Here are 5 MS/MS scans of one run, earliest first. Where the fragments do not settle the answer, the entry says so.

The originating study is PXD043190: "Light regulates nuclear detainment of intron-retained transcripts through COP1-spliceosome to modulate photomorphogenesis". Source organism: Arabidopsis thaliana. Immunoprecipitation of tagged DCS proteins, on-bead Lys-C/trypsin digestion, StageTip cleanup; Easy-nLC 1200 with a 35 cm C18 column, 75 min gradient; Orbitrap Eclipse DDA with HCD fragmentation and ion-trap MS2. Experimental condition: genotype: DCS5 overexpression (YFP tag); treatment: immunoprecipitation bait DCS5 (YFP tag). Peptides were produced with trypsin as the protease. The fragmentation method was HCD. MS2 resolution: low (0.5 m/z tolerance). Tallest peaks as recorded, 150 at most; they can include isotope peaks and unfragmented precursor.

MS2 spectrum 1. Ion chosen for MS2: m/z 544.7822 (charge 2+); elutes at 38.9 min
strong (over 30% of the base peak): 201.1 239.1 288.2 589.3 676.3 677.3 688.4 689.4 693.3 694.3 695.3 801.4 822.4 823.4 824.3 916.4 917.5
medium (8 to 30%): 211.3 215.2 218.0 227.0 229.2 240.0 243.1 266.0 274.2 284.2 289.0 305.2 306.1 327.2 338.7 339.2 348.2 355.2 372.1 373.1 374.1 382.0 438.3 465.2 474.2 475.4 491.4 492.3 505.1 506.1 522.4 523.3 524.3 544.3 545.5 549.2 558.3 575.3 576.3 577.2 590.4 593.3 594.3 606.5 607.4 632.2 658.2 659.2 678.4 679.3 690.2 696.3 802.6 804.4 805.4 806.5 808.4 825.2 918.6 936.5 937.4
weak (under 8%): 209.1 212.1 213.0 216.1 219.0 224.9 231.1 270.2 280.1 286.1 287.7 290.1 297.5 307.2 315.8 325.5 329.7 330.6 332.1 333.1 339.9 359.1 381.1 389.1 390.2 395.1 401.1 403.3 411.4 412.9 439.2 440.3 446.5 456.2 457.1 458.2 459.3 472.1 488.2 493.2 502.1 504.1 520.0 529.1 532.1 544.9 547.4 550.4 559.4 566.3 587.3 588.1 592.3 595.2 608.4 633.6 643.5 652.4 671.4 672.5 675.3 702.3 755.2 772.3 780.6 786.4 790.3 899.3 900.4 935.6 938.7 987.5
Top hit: TADIVDAEVR
Certainty: very high, 99%
Calculated mass: 1087.5510 Da; Explained intensity: 26%; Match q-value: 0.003
Peak labels: b3-H2O 270.2; y2 274.2; b3 288.2; a4 373.1; y3 403.3; y4 474.2; y5 589.3; y5 isotope 590.4; y6 688.4; y6 isotope 689.4; y7 801.4; y8 916.4; y8 isotope 917.5; y9 987.5

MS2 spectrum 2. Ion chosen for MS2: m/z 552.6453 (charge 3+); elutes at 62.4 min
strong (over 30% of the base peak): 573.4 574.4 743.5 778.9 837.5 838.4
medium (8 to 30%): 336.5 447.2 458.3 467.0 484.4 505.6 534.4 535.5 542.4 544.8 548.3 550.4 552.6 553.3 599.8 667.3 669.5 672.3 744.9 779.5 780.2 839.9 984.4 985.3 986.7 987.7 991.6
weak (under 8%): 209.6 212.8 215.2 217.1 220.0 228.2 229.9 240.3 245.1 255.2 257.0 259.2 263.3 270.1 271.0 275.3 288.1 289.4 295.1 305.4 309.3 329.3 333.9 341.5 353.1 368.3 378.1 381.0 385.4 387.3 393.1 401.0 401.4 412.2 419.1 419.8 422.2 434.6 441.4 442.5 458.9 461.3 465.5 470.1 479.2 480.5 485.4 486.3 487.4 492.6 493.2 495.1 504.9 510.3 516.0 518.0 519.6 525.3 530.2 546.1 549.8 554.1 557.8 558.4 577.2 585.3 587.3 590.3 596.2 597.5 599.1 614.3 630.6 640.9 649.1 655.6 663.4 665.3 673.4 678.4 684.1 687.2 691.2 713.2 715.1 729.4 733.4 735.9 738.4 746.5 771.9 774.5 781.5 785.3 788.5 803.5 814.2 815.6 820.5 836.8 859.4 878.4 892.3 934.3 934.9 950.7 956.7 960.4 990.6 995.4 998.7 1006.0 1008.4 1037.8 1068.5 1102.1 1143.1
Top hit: VALRPGAGDFVN[+0.9840]GILR
Certainty: very high, 99%
Calculated mass: 1654.9155 Da; Explained intensity: 31%
Peak labels: y3 401.4; y4 458.3; b11++ 542.4; y5 573.4; y5 isotope 574.4; b12++ or y12-H2O++ 599.8; y6 672.3; y14++ 743.5; y15++ 778.9; b9 837.5; b10 984.4; b10 isotope 985.3; y9 991.6

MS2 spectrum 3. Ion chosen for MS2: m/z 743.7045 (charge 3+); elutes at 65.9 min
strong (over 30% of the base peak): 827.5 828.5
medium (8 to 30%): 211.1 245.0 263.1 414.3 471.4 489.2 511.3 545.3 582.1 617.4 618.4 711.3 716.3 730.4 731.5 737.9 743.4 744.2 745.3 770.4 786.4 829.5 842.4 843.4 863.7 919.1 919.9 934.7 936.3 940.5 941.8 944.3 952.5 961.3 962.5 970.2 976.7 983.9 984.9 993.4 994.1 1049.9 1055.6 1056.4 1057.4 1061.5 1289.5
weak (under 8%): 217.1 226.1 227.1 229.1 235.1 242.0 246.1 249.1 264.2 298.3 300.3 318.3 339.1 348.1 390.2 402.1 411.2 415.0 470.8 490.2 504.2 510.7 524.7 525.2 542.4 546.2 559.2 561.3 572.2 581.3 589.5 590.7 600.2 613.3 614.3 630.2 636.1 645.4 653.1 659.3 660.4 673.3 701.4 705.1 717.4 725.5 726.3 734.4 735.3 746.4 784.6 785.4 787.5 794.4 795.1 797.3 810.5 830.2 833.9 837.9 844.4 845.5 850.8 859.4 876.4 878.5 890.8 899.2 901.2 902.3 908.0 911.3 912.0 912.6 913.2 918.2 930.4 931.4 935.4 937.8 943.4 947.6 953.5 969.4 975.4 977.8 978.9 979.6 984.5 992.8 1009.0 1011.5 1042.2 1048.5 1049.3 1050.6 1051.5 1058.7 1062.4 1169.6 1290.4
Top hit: GLMSDPQGQM[+15.9949]IDLPIQSNLR
Certainty: moderate, 80%
Could also be: GLM[+15.9949]SDPQGQMIDLPIQSNLR (very low, 10%)
Peak labels for the leading candidate: y3 402.1; y7++ 414.3; y4 489.2; y4 isotope 490.2; b5 504.2; y5 617.4; b7-H2O 711.3; y6 730.4; prec-H2O+++ 737.9; b8 786.4; b8 isotope 787.5; y7 827.5; y7 isotope 828.5; y15++ 863.7; y8 940.5; y9 1055.6; b10 1061.5; b10 isotope 1062.4; b12 1289.5; b12 isotope 1290.4

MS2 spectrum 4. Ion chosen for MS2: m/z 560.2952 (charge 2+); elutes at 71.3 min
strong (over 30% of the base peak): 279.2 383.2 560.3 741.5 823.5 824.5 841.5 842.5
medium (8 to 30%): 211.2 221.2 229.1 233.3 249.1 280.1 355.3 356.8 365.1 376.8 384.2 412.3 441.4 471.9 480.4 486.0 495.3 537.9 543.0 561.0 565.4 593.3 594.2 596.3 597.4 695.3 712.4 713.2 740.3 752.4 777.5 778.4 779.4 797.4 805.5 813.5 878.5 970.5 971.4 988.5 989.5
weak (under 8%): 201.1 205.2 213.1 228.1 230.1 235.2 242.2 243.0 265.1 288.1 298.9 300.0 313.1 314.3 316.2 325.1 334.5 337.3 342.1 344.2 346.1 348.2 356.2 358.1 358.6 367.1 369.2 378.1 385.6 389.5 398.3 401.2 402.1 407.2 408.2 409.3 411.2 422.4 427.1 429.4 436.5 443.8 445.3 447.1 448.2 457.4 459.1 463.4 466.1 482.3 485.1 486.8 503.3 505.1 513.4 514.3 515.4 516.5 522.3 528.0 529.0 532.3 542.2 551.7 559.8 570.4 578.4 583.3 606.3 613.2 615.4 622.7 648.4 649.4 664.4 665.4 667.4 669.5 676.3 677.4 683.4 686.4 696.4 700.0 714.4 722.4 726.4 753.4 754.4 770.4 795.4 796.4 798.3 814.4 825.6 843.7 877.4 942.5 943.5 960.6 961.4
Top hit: ASSHPLFTFL
Certainty: low, 50%
Could also be: ASSHPLFTFI (low, 50%)
Peak labels for the leading candidate: b3-H2O 228.1; y2 279.2; b4-H2O 365.1; b4 383.2; b4 isotope 384.2; b6 593.3; a7 712.4; b7-H2O 722.4; b7 740.3; a8 813.5; b8-H2O 823.5; b8-H2O isotope 824.5; b8 841.5; b8 isotope 842.5; b9-H2O 970.5; b9-H2O isotope 971.4; b9 988.5; b9 isotope 989.5

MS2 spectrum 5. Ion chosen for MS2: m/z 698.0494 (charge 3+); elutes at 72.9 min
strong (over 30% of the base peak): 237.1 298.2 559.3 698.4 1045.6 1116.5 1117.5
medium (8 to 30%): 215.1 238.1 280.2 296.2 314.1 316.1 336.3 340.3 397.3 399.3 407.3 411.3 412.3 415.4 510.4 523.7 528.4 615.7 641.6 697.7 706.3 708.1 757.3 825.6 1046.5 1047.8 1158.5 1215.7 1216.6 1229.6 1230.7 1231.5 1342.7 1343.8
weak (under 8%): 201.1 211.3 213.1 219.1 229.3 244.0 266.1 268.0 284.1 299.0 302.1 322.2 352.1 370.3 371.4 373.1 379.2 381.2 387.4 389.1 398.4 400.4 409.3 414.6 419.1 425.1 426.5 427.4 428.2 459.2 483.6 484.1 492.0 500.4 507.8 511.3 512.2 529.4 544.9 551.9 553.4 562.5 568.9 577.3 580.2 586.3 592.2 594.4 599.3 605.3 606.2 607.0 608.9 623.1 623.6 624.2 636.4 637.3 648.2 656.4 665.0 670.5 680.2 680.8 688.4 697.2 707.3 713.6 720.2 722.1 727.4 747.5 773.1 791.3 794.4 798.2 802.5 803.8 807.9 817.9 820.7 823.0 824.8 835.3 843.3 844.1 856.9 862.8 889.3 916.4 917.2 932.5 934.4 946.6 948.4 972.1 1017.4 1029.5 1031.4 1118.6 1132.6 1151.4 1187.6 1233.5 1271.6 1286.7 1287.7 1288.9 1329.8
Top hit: LSDAAM[+15.9949]QEIAKVAVVNLFR via the M+1 peak
Certainty: very high, 99%
Calculated mass: 2090.1194 Da; Explained intensity: 23%
Peak labels: b2 201.1; b3-H2O 298.2; b3 316.1; y2 322.2; b10++ or y9++ 523.7; y10++ 559.3; b6 605.3; y11++ 615.7; y6 747.5; y9 1045.6; y10 1116.5; y10 isotope 1117.5; y11 1229.6; y11 isotope 1230.7